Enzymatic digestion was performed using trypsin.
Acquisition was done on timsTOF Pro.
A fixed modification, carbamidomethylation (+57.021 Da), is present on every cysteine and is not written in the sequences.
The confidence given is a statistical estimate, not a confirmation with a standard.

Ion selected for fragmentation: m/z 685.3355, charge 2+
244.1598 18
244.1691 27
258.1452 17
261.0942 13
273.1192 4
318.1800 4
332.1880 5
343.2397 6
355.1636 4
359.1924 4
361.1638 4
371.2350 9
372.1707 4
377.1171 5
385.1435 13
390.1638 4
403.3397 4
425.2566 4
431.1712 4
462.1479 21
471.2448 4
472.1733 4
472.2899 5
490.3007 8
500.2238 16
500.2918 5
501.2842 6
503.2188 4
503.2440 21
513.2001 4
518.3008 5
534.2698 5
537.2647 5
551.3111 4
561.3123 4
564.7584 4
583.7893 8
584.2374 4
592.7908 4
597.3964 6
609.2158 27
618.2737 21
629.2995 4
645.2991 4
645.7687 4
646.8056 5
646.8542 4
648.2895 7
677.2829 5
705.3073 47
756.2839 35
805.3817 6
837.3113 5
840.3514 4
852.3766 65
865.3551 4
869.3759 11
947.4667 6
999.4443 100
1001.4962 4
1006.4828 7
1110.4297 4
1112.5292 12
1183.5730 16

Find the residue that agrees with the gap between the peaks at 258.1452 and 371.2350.
The residue matching the gap of 113.0898 is leucine or isoleucine (L/I), residue mass 113.0841.

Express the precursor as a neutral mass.
1368.656 Da. Working: subtract the proton mass 1.00728 from the m/z, then multiply by 2.

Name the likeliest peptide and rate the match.
SVALFFSN[Deamidated]GSDPK
Probability correct: 99%

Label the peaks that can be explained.
244.1691 = y2, 258.1452 = b3, 359.1924 = y3, 371.2350 = b4, 490.3007 = a5, 500.2238 = y9(2+), 500.2918 = b5-18, 503.2440 = y5, 518.3008 = b5, 618.2737 = y6, 705.3073 = y7, 852.3766 = y8, 999.4443 = y9, 1112.5292 = y10, 1183.5730 = y11

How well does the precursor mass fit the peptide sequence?
The m/z calculates to 685.3353, so the error is +0.2 ppm.

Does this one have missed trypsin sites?
Missed sites: 0.